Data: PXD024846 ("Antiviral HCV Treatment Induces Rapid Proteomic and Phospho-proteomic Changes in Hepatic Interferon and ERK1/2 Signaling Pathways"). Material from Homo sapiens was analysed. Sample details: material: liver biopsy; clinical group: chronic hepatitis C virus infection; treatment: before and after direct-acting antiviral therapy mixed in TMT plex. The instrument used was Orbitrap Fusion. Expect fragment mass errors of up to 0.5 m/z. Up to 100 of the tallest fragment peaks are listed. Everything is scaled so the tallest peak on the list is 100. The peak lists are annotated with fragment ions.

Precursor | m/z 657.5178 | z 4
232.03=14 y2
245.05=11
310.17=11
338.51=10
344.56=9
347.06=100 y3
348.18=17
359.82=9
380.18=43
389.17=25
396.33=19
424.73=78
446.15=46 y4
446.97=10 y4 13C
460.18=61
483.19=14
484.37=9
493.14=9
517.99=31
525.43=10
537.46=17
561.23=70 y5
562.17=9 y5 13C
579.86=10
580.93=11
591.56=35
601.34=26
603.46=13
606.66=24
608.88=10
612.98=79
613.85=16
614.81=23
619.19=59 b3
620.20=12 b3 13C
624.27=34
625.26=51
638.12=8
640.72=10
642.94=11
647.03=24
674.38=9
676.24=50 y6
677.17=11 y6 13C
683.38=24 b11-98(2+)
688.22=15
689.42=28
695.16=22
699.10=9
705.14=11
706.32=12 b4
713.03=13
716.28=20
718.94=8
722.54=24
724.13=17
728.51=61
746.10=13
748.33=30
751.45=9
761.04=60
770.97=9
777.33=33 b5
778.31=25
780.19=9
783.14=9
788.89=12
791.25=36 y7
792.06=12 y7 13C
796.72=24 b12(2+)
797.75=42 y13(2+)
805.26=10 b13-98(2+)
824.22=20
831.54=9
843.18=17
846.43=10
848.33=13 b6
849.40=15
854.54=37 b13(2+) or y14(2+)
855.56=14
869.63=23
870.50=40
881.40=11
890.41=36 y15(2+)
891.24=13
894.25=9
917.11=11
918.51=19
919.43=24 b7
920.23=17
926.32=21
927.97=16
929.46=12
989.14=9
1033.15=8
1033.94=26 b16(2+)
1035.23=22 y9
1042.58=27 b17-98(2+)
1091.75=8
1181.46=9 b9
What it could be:
1. (tmt)-FLESAAADFS(ph)DEDEDDDVDGR (prob. 99%)
Elemental formula: C103[13C]4H157N25[15N]O49P
Calculated mass: 2626.0435 Da
Mass error: -0.5 ppm
Intensity explained: 34%
Backbone bonds with an ion: 14 of 20
Species: Homo sapiens
Measured neutral mass: 2626.042 Da